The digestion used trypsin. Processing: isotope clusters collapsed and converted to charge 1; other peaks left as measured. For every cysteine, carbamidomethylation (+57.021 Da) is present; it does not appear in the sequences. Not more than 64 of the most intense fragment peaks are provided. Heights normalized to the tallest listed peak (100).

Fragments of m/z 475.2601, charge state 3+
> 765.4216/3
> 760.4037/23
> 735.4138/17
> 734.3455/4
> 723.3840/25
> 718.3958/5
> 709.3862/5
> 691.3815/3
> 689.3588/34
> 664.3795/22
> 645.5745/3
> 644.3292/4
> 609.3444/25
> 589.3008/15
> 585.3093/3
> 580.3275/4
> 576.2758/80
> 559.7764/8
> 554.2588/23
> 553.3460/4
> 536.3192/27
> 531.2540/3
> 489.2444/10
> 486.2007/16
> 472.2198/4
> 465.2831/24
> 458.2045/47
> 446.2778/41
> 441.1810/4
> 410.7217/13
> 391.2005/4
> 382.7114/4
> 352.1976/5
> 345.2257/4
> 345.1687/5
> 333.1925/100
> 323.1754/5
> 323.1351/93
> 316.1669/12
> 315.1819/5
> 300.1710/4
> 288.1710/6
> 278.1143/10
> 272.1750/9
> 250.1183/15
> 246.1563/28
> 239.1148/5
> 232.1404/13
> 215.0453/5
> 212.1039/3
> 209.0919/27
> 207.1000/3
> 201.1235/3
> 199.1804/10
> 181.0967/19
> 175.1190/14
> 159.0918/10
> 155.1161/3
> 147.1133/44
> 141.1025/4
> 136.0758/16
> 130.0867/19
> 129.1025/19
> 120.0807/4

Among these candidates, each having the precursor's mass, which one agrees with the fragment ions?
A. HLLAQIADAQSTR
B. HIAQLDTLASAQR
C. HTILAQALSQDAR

C.

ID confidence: confident, 99%
Fragment ions: 175.1190 [y1 +R], 246.1563 [y2 +A], 181.0967 [y3++ +D], 489.2444 [y4 +Q], 576.2758 [y5 +S], 689.3588 [y6 +L], 760.4037 [y7 +A], 239.1148 [b2 +HT], 352.1976 [b3 +I], 465.2831 [b4 +L], 536.3192 [b5 +A], 664.3795 [b6 +Q], 735.4138 [b7 +A], 472.2198 [y4-NH3], 718.3958 [b7-NH3]